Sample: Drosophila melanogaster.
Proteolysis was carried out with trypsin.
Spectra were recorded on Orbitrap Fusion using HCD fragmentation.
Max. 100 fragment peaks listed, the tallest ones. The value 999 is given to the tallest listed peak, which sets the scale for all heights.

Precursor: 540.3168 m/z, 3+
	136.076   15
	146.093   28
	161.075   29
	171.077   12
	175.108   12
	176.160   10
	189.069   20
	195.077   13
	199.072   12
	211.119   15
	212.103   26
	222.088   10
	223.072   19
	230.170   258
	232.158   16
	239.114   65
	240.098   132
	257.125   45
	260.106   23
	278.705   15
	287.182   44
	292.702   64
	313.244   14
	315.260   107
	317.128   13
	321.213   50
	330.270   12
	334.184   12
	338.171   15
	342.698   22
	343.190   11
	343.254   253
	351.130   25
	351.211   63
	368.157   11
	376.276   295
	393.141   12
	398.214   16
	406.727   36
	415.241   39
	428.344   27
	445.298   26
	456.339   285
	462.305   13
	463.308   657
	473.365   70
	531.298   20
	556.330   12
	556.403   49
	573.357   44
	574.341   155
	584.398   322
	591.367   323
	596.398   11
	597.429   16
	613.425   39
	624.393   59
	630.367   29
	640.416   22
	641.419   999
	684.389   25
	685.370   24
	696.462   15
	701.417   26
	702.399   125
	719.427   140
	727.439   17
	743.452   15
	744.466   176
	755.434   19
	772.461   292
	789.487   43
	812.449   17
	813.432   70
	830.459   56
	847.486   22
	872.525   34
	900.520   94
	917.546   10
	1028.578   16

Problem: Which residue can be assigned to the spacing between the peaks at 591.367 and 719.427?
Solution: Gap of 128.060 observed, consistent with residue mass 128.059 for glutamine (Q).

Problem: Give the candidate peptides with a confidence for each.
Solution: [TMT6plex]-ILQGMQQQSK[TMT6plex] (confidence 99%)

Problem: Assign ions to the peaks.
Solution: y1 at 376.276 | y2 at 463.308 | y2(2+) at 232.158 | y3 at 591.367 | y4 at 719.427 | y5 at 847.486 | b1 at 343.254 | b2 at 456.339 | b3 at 584.398 | b4 at 641.419 | b5 at 772.461 | b6 at 900.520 | b7 at 1028.578 | y2-18 at 445.298 | y3-18 at 573.357 | y3-17 at 574.341 | y3-18(2+) at 287.182 | y4-18 at 701.417 | y4-17 at 702.399 | y4-18(2+) at 351.211 | y5-17 at 830.459 | y5-18(2+) at 415.241 | b4-17 at 624.393 | b5-17 at 755.434 | a1 at 315.260 | a2 at 428.344 | a3 at 556.403 | a4 at 613.425 | a5 at 744.466 | a6 at 872.525 | internal GM-28 at 161.075 | internal GM at 189.069 | internal QQ at 257.125 | internal MQ at 260.106 | internal QGM at 317.128 | cleaved tag at 230.170

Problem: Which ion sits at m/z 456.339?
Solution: What appears at m/z 456.339 is b2, namely the first 2 residues (IL), charge 1+.